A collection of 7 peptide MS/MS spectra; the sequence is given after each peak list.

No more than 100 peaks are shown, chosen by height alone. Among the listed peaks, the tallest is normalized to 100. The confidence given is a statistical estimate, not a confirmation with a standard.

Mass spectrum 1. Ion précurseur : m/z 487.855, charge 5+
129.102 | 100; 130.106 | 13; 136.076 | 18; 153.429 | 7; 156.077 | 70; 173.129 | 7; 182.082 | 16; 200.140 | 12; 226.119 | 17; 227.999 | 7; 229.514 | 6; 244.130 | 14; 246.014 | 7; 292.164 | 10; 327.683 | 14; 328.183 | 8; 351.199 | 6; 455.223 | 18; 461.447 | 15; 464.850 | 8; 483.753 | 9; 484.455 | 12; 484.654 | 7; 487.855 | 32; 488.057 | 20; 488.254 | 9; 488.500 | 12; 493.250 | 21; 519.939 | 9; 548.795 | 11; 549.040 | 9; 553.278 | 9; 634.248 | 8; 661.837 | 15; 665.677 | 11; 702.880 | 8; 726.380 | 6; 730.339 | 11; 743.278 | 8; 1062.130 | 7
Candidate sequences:
#1 DKAKEIGHSIQDKTTEAKDAIH: fairly confident
What each peak is: 156.08 y1+, 487.86 p^5, 493.25 y9++, 488.06 p^5 M+1, 455.22 y4+, 226.12 b2-H2O+, 661.84 b12++, 244.13 b2+, 327.68 y6++, 484.46 p-NH3^5, 200.14 KA internal, 292.16 y5++, 488.25 p^5 M+2, 483.75 b9++, 464.85 y21^5, 328.18 y6++ M+1, 484.65 p-NH3^5 M+1, 726.38 y13-H2O++

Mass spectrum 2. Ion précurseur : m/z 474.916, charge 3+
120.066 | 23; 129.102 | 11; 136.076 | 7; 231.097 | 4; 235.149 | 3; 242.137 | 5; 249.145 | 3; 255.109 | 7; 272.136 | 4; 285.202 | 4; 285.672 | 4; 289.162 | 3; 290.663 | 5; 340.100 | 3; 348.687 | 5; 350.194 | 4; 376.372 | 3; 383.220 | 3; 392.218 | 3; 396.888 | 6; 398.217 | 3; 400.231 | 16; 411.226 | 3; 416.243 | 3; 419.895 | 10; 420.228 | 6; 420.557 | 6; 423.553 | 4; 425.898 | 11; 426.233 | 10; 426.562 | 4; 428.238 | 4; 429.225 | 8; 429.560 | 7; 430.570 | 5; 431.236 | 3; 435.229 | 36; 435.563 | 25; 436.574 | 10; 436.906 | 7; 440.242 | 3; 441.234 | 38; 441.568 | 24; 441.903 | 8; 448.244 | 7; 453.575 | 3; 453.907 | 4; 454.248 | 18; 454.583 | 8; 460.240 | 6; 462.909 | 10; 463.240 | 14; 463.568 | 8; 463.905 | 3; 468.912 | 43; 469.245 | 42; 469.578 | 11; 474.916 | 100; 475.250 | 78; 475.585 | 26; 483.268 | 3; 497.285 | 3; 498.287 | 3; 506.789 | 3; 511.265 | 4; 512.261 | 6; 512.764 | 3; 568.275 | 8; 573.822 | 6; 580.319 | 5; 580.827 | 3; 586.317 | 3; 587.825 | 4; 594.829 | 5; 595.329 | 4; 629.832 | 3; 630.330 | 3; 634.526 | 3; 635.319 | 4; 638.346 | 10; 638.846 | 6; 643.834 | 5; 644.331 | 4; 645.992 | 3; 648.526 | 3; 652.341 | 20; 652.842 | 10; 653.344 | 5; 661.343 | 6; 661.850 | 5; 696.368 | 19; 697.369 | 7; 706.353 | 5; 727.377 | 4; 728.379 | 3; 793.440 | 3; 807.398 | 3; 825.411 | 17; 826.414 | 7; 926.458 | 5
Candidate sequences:
#1 DRKPTEKRYET: confident
What each peak is: 474.92 p+++, 475.25 p+++ M+1, 468.91 p-H2O+++, 469.25 p-H2O+++ M+1, 475.59 p+++ M+2, 120.07 y1+, 652.34 b10++, 696.37 y5+, 825.41 y6+, 400.23 b3+, 469.58 p-H2O+++ M+2, 436.57 y10+++, 652.84 b10++ M+1, 568.28 y4+, 136.08 immonium Y, 255.11 b2-NH3+, 436.91 y10+++ M+1, 826.41 y6+ M+1, 697.37 y5+ M+1, 512.26 y8++, 643.83 b10-NH3++, 926.46 y7+, 653.34 b10++ M+2, 290.66 b5-H2O++, 580.32 b5-H2O+, 348.69 y5++, 587.83 b9++, 644.33 b10-NH3++ M+1, 428.24 b7++, 727.38 b6+, 231.10 y2-H2O+, 272.14 b2+, 249.15 b4++, 497.29 b4+, 728.38 b6+ M+1, 807.40 y6-H2O+, 512.76 y8++ M+1

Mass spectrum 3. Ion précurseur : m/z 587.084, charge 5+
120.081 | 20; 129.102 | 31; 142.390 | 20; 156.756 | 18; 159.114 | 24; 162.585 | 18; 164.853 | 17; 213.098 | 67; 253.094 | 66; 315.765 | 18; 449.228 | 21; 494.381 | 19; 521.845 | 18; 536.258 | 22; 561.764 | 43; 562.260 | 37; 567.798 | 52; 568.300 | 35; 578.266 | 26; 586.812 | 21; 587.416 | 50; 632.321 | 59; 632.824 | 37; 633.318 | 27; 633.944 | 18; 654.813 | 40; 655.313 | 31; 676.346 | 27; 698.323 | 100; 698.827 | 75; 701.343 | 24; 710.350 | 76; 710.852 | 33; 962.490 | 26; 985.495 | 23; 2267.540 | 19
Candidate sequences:
#1 DHIAELRGELESSVSSVC(+57.02)GQAKEHVHG: fairly confident
What each peak is: 698.32 y13++, 710.35 b13-H2O++, 698.83 y13++ M+1, 213.10 y2+, 253.09 b2+, 632.32 b11++, 567.80 b10++, 561.76 y10++, 654.81 y12++, 632.82 b11++ M+1, 562.26 y10++ M+1, 568.30 b10++ M+1, 710.85 b13-H2O++ M+1, 655.31 y12++ M+1, 578.27 y5+, 962.49 y9+, 449.23 y4+

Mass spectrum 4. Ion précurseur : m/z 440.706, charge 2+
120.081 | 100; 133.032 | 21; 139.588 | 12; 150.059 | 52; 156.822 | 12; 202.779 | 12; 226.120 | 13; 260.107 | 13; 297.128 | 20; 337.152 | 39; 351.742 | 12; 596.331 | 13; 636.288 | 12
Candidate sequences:
#1 MQGPAVFM: fairly confident
What each peak is: 120.08 immonium F, 150.06 y1+, 297.13 y2+, 260.11 b2+, 226.12 GPA internal

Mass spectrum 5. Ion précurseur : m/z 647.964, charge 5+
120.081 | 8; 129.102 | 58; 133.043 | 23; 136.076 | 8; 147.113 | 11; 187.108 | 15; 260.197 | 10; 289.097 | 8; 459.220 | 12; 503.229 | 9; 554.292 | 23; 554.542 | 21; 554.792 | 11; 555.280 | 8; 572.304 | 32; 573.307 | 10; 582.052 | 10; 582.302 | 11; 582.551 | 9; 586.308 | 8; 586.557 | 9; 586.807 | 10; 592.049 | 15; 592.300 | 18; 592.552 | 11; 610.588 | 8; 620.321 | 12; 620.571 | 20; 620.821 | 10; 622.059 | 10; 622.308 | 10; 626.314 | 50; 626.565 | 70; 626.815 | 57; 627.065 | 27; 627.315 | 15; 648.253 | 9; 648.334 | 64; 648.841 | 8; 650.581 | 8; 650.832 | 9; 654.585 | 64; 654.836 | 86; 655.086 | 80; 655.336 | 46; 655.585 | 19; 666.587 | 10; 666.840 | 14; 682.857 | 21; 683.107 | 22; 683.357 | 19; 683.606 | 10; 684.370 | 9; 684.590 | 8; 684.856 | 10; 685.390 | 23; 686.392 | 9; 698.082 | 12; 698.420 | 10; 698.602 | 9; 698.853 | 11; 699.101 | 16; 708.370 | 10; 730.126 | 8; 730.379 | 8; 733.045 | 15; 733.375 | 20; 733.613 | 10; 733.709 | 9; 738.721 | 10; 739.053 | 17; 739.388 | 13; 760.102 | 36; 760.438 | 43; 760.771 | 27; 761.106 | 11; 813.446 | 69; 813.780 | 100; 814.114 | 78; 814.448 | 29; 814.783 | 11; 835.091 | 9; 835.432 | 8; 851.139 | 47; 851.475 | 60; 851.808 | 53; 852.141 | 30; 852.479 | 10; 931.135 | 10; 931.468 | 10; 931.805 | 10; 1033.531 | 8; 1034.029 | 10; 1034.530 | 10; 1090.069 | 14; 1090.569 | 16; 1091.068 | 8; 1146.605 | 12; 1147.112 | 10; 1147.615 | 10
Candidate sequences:
#1 DKSQLLLC(+57.02)GEPVKRGVRIDQAELQEILK: fairly confident
What each peak is: 813.78 y21+++ M+1, 814.11 y21+++ M+2, 813.45 y21+++, 851.48 y22+++ M+1, 129.10 y1-H2O+, 851.81 y22+++ M+2, 851.14 y22+++, 760.44 y20+++ M+1, 760.10 y20+++, 572.30 b5+, 852.14 y22+++ M+3, 814.45 y21+++ M+3, 760.77 y20+++ M+2, 685.39 b6+, 554.29 b5-H2O+, 133.04 immonium C(cam), 698.08 y18+++, 459.22 b4+, 147.11 y1+, 761.11 y20+++ M+3, 573.31 b5+ M+1, 698.42 y18+++ M+1, 260.20 y2+, 686.39 b6+ M+1, 555.28 b5-NH3+

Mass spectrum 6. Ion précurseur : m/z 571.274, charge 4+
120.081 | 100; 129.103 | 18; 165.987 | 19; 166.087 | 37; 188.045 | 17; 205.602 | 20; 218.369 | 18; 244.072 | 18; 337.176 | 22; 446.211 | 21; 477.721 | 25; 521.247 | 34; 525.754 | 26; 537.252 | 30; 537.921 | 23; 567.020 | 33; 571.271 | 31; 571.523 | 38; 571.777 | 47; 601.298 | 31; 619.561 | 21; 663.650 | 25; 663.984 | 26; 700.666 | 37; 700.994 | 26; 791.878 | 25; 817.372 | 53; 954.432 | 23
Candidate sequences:
#1 DRLSESEHFKNEHHNKQF: fairly confident
What each peak is: 120.08 immonium F, 817.37 b7+, 571.78 p++++ M+2, 571.52 p++++ M+1, 166.09 y1+, 567.02 p-NH3++++, 601.30 b5+, 571.27 p++++, 537.25 b13+++, 663.98 b16+++ M+1, 477.72 b8++, 663.65 b16+++, 954.43 b8+, 337.18 y5++

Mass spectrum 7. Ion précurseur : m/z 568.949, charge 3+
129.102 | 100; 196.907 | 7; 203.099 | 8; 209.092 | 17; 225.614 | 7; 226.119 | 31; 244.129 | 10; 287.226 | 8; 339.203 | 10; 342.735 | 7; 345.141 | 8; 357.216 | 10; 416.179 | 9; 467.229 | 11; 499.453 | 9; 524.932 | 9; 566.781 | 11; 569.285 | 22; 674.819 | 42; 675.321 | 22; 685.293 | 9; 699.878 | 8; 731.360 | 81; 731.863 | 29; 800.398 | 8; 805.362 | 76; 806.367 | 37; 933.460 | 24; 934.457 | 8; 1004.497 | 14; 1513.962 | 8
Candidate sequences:
#1 DKLSEQAKGAARAAC(+57.02)E: fairly confident
What each peak is: 731.36 y14++, 805.36 y8+, 674.82 y13++, 806.37 y8+ M+1, 226.12 b2-H2O+, 731.86 y14++ M+1, 933.46 y9+, 675.32 y13++ M+1, 1004.50 y10+, 566.78 y11++, 467.23 y9++, 244.13 b2+, 357.22 b3+, 339.20 b3-H2O+, 416.18 SEQA internal, 345.14 SEQ internal, 934.46 y9+ M+1

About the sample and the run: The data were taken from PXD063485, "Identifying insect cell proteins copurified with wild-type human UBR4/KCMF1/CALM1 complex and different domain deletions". Material from Trichoplusia ni was analysed. Protease: Asp-N. Tandem mass spectra were obtained on Orbitrap Exploris 480 by means of HCD fragmentation.